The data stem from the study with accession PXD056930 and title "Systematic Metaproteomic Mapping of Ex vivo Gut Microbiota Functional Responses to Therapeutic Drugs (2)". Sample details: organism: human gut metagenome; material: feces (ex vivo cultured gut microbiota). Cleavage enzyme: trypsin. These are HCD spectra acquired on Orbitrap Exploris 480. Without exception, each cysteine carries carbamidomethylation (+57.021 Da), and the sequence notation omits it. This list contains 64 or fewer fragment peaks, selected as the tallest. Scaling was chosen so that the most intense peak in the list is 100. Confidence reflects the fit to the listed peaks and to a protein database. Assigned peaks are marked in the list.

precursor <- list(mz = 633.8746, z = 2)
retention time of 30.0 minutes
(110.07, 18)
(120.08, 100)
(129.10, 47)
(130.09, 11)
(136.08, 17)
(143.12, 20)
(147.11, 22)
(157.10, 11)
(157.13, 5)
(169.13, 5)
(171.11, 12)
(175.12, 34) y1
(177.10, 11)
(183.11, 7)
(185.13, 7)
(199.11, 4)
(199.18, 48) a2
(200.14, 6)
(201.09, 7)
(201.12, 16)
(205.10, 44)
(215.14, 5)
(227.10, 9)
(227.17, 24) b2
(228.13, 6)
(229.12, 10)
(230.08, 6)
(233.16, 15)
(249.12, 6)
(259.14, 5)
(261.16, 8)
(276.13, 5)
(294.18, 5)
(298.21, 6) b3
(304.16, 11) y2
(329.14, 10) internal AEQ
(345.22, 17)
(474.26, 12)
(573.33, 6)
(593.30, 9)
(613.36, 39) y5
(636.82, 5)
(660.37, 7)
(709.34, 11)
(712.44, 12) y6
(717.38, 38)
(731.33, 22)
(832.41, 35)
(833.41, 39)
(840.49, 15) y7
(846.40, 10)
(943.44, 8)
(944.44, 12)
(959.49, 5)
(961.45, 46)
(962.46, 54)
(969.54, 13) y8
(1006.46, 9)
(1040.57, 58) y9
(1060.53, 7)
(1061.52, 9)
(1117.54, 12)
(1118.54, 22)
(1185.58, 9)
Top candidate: IIAEQVPVIER
Chance of being right: 99%
Next best: none found
Formula: C57H99N15O17; Calculated monoisotopic mass: 1265.7343 Da; Precursor mass error: +0.2 ppm; Intensity explained: 24%; Bond coverage: 7 of 10; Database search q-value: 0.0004; Measured neutral mass: 1265.735 Da
Another precursor seems to contribute: FGVEDGSVEGLR, charge 2, m/z 632.81; its peaks: b2 205.10, y3 345.22, y4 474.26, y5 573.33, y7 717.38, y8 832.41, y9 961.45, y10 1060.53, y11 1117.54